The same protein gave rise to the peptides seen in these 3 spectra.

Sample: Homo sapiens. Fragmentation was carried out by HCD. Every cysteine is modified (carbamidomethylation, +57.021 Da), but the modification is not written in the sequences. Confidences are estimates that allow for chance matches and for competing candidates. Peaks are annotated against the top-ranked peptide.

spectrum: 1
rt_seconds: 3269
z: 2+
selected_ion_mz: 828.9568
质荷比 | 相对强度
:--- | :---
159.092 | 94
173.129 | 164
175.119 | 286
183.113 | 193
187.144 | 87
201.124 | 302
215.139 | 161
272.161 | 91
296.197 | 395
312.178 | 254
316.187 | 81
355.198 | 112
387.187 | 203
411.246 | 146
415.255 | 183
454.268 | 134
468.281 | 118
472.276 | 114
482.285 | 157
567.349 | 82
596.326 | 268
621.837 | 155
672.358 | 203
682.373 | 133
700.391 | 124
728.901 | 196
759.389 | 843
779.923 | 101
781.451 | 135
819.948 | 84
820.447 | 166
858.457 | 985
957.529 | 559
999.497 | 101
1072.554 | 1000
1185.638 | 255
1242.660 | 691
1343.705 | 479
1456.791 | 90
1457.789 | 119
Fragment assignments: {"y9": 1072.55, "y7": 858.46, "y6": 759.39, "y11": 1242.66, "y8": 957.53, "y12": 1343.71, "b3-H2O": 296.20, "b2": 201.12, "y1": 175.12, "y5": 596.33, "y10": 1185.64, "y2": 312.18, "internal-TGLD": 387.19, "y12++": 672.36, "y13++": 728.90, "b2-H2O": 183.11, "b4": 415.26, "precursor-NH3++": 820.45, "a2": 173.13, "internal-TL": 215.14, "y4": 482.29, "y11++": 621.84, "y3": 411.25, "b8-H2O": 781.45, "b5-H2O": 454.27, "b7-H2O": 682.37, "b7": 700.39, "y13 iso1": 1457.79, "b5": 472.28, "internal-LTG": 272.16, "y13": 1456.79, "internal-TL-CO": 187.14, "precursor-H2O++": 819.95, "b6-H2O": 567.35, "internal-TLT": 316.19}
Candidates, best first:
#1 VTLTGLDVVYNAVHR: high

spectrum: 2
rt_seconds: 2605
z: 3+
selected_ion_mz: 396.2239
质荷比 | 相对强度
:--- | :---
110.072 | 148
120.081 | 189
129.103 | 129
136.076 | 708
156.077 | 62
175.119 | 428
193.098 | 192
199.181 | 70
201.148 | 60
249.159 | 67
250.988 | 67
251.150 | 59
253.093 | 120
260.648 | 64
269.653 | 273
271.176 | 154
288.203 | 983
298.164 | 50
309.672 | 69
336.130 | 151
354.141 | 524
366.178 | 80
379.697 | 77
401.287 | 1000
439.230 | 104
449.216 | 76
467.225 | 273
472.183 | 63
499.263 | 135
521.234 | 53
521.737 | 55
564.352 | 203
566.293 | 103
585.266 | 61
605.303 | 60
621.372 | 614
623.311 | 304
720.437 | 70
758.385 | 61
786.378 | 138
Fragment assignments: {"y3": 401.29, "y2": 288.20, "Y immonium": 136.08, "y5": 621.37, "b3": 354.14, "y1": 175.12, "b6": 623.31, "b4": 467.23, "y4": 564.35, "y2-NH3": 271.18, "b3-H2O": 336.13, "H immonium": 110.07, "b7": 786.38, "internal-DH": 253.09, "a4": 439.23, "b5": 566.29, "internal-DHL": 366.18, "b4-H2O": 449.22, "y6": 720.44, "a7": 758.39, "y3++": 201.15, "b6-H2O": 605.30, "internal-HL": 251.15}
Candidates, best first:
#1 TDHLVGYIIR: high

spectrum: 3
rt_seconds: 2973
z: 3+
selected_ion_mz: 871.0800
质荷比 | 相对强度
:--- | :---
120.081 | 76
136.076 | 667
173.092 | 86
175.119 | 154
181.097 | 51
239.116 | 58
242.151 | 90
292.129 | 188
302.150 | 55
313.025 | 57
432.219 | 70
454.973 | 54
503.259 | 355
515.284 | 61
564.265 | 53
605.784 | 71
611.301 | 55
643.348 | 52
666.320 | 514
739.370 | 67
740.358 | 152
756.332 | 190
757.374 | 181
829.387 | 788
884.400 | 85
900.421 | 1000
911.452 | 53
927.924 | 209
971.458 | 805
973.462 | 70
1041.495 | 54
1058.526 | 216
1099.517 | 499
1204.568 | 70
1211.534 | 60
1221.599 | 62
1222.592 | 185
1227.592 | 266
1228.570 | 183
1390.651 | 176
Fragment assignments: {"y7": 900.42, "y8": 971.46, "y6": 829.39, "Y immonium": 136.08, "y5": 666.32, "y9": 1099.52, "y4": 503.26, "y10": 1227.59, "b10": 1058.53, "y15++": 927.92, "internal-PGFYYQ": 756.33, "internal-YQ": 292.13, "b7": 757.37, "y11": 1390.65, "y1": 175.12, "b7-NH3": 740.36, "internal-IQ": 242.15, "b2": 173.09, "F immonium": 120.08, "y10-NH3++": 605.78, "y3": 432.22, "b11-NH3": 1204.57, "b7-H2O": 739.37, "b11": 1221.60, "b5": 515.28, "internal-PGF": 302.15, "b10-NH3": 1041.50, "b9": 911.45, "b6": 643.35}
Candidates, best first:
#1 TAIQTQNPGFYYQQAAYYAQER: high

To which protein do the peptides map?
Trafficking protein particle complex subunit 11 (TRAPPC11, Q7Z392).

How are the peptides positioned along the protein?
VTLTGLDVVYNAVHR (20-34), TDHLVGYIIR (178-187), TAIQTQNPGFYYQQAAYYAQER (339-360).

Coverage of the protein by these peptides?
A total of 47 of 1133 residues (4%).